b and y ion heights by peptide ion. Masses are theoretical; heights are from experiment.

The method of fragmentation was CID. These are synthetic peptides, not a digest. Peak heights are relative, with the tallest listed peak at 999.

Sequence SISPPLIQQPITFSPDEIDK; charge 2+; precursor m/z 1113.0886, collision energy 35
[375.224,20] <y3>
[385.208,5] <b4>
[504.266,61] <y4>
[595.345,70] <b6>
[619.293,17] <y5>
[631.319,2] <y11(2+)>
[695.348,3] <y12(2+)>
[708.429,240] <b7>
[716.346,274] <y6>
[759.378,4] <y13(2+)>
[803.378,612] <y7>
[815.920,8] <y14(2+)>
[836.488,152] <b8>
[920.988,86] <y16(2+)>
[950.447,188] <y8>
[964.546,434] <b9>
[1051.494,403] <y9>
[1061.599,16] <b10>
[1164.578,25] <y10>
[1174.683,180] <b11>
[1261.631,999] <y11>
[1275.731,82] <b12>
[1389.690,248] <y12>
[1422.799,332] <b13>
[1509.831,145] <b14>
[1517.748,460] <y13>
[1606.884,2] <b15>
[1630.832,246] <y14>
[1721.911,19] <b16>
[1743.916,16] <y15>
[1840.969,70] <y16>
[1850.953,20] <b17>
[1938.022,22] <y17>

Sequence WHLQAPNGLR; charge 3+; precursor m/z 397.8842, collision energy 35
[173.116,12] <y3(2+)>
[175.119,28] <y1>
[219.118,31] <b3(2+)>
[230.137,1] <y4(2+)>
[278.664,999] <y5(2+)>
[283.148,53] <b4(2+)>
[288.203,41] <y2>
[314.182,170] <y6(2+)>
[318.666,356] <b5(2+)>
[324.146,26] <b2>
[345.224,97] <y3>
[367.193,104] <b6(2+)>
[378.212,76] <y7(2+)>
[424.214,89] <b7(2+)>
[434.754,28] <y8(2+)>
[437.230,14] <b3>
[459.267,99] <y4>
[503.283,25] <y9(2+)>
[509.267,13] <b9(2+)>
[556.320,292] <y5>
[565.288,102] <b4>
[627.357,27] <y6>
[636.325,400] <b5>
[733.378,1] <b6>
[847.421,1] <b7>
[904.442,2] <b8>

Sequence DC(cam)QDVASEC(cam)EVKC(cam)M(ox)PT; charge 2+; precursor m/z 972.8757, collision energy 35
[276.065,6] <b2>
[364.154,37] <y3>
[404.123,48] <b3>
[519.150,100] <b4>
[524.184,133] <y4>
[585.235,4] <y9(2+)>
[618.219,186] <b5>
[652.279,999] <y5>
[664.270,8] <y11(2+)>
[689.256,224] <b6>
[711.287,17] <b12(2+)>
[713.804,4] <y12(2+)>
[751.348,204] <y6>
[771.318,19] <y13(2+)>
[776.288,78] <b7>
[791.303,118] <b13(2+)>
[835.347,84] <y14(2+)>
[864.820,584] <b14(2+)>
[880.390,141] <y7>
[905.331,176] <b8>
[913.347,94] <b15(2+)>
[915.362,32] <y15(2+)>
[1040.421,382] <y8>
[1065.361,81] <b9>
[1169.464,154] <y9>
[1194.404,124] <b10>
[1256.496,538] <y10>
[1293.472,810] <b11>
[1327.533,495] <y11>
[1421.567,142] <b12>
[1426.601,73] <y12>
[1541.628,49] <y13>
[1581.598,110] <b13>
[1669.687,6] <y14>
[1728.633,675] <b14>

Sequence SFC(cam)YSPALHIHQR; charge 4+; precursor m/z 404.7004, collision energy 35
[175.119,5] <y1>
[185.112,2] <y4(3+)>
[220.622,3] <y3(2+)>
[230.798,1] <y5(3+)>
[235.108,60] <b2>
[268.493,4] <y6(3+)>
[277.164,12] <y4(2+)>
[292.172,2] <y7(3+)>
[303.178,9] <y2>
[324.523,353] <y8(3+)>
[345.693,35] <y5(2+)>
[353.533,25] <y9(3+)>
[395.138,61] <b3>
[437.754,91] <y7(2+)>
[440.236,12] <y3>
[461.231,667] <y11(3+)>
[481.228,3] <b12(3+)>
[486.280,999] <y8(2+)>
[510.254,16] <y12(3+)>
[529.796,66] <y9(2+)>
[532.237,7] <b9(2+)>
[553.320,17] <y4>
[558.202,62] <b4>
[588.779,1] <b10(2+)>
[611.328,4] <y10(2+)>
[645.234,22] <b5>
[690.379,4] <y5>
[691.343,2] <y11(2+)>
[721.338,1] <b12(2+)>
[742.286,1] <b6>
[803.464,1] <y6>
[813.324,2] <b7>

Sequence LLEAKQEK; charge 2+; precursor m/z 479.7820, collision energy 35
[147.113,63] <y1>
[227.175,76] <b2>
[266.658,4] <y4(2+)>
[276.155,29] <y2>
[278.179,9] <b5(2+)>
[302.177,6] <y5(2+)>
[342.208,52] <b6(2+)>
[356.218,18] <b3>
[366.698,24] <y6(2+)>
[404.214,19] <y3>
[406.729,47] <b7(2+)>
[423.240,999] <y7(2+)>
[427.255,61] <b4>
[532.309,12] <y4>
[555.350,24] <b5>
[603.346,56] <y5>
[683.409,27] <b6>
[732.389,90] <y6>
[812.451,83] <b7>
[845.473,192] <y7>

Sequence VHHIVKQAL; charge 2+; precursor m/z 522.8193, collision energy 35
[203.139,21] <y2>
[230.150,1] <y4(2+)>
[237.135,659] <b2>
[293.677,2] <b5(2+)>
[331.198,43] <y3>
[336.226,2] <y6(2+)>
[357.724,25] <b6(2+)>
[374.194,239] <b3>
[404.756,343] <y7(2+)>
[421.753,177] <b7(2+)>
[457.272,683] <b8(2+)>
[459.293,177] <y4>
[473.285,200] <y8(2+)>
[487.278,166] <b4>
[558.361,223] <y5>
[586.346,276] <b5>
[671.445,259] <y6>
[714.441,83] <b6>
[808.504,999] <y7>
[842.500,30] <b7>
[913.537,7] <b8>
[945.563,1] <y8>

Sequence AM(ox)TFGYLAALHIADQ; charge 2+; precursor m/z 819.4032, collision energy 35
[262.103,122] <y2>
[320.127,79] <b3>
[333.140,45] <y3>
[384.206,2] <y7(2+)>
[446.225,113] <y4>
[467.196,54] <b4>
[476.267,5] <y9(2+)>
[524.217,38] <b5>
[583.283,657] <y5>
[586.309,11] <y11(2+)>
[596.795,82] <b11(2+)>
[653.337,77] <b12(2+)>
[687.281,177] <b6>
[688.855,139] <b13(2+)>
[696.367,464] <y6>
[710.367,99] <y13(2+)>
[746.369,999] <b14(2+)>
[767.405,939] <y7>
[783.885,40] <y14(2+)>
[800.365,191] <b7>
[838.442,842] <y8>
[871.402,302] <b8>
[942.439,220] <b9>
[951.526,579] <y9>
[1055.523,303] <b10>
[1114.589,234] <y10>
[1171.611,580] <y11>
[1192.582,222] <b11>
[1305.666,255] <b12>
[1318.679,217] <y12>
[1376.703,532] <b13>
[1419.727,338] <y13>
[1491.730,241] <b14>

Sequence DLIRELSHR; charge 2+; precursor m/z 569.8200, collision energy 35
[175.119,150] <y1>
[229.118,102] <b2>
[312.178,36] <y2>
[314.177,23] <b5(2+)>
[321.172,15] <y5(2+)>
[342.202,159] <b3>
[399.210,73] <y3>
[399.222,73] <y6(2+)>
[414.235,54] <b7(2+)>
[482.764,93] <b8(2+)>
[498.303,156] <b4>
[512.294,999] <y4>
[512.307,999] <y8(2+)>
[627.346,105] <b5>
[641.337,154] <y5>
[740.430,120] <b6>
[797.438,412] <y6>
[827.462,82] <b7>
[910.522,22] <y7>
[964.521,247] <b8>
[1023.606,4] <y8>

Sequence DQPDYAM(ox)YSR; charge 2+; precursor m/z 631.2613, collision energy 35
[244.093,199] <b2>
[262.151,11] <y2>
[322.147,1] <y5(2+)>
[341.146,3] <b3>
[425.214,27] <y3>
[456.173,10] <b4>
[461.192,1] <y7(2+)>
[509.719,999] <y8(2+)>
[572.250,23] <y4>
[573.748,26] <y9(2+)>
[619.236,32] <b5>
[643.287,64] <y5>
[690.273,14] <b6>
[806.350,31] <y6>
[837.308,15] <b7>
[921.377,22] <y7>
[1000.372,16] <b8>
[1018.430,815] <y8>
[1087.404,6] <b9>

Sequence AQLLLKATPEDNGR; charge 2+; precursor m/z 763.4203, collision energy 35
[232.140,2] <y2>
[313.187,213] <b3>
[346.183,215] <y3>
[420.271,3] <b8(2+)>
[426.271,172] <b4>
[430.199,1] <y8(2+)>
[461.210,106] <y4>
[494.246,120] <y9(2+)>
[533.319,7] <b10(2+)>
[539.355,178] <b5>
[550.788,57] <y10(2+)>
[590.253,21] <y5>
[607.330,78] <y11(2+)>
[663.872,140] <y12(2+)>
[667.450,47] <b6>
[676.364,11] <b13(2+)>
[687.306,533] <y6>
[727.902,31] <y13(2+)>
[738.487,260] <b7>
[788.353,490] <y7>
[839.535,243] <b8>
[859.390,999] <y8>
[936.588,1] <b9>
[987.485,692] <y9>
[1065.630,32] <b10>
[1100.569,333] <y10>
[1180.657,159] <b11>
[1213.654,66] <y11>
[1294.700,2] <b12>
[1326.738,32] <y12>
[1351.722,9] <b13>

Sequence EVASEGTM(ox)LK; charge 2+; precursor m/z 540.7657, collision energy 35
[229.118,59] <b2>
[260.197,41] <y2>
[283.154,19] <y5(2+)>
[300.155,23] <b3>
[347.676,6] <y6(2+)>
[387.187,23] <b4>
[391.192,64] <y7(2+)>
[407.232,68] <y3>
[426.710,323] <y8(2+)>
[476.244,26] <y9(2+)>
[508.280,97] <y4>
[516.230,76] <b5>
[565.301,999] <y5>
[573.251,12] <b6>
[674.299,11] <b7>
[694.344,229] <y6>
[781.376,254] <y7>
[821.335,9] <b8>
[852.413,309] <y8>
[934.419,21] <b9>
[951.482,2] <y9>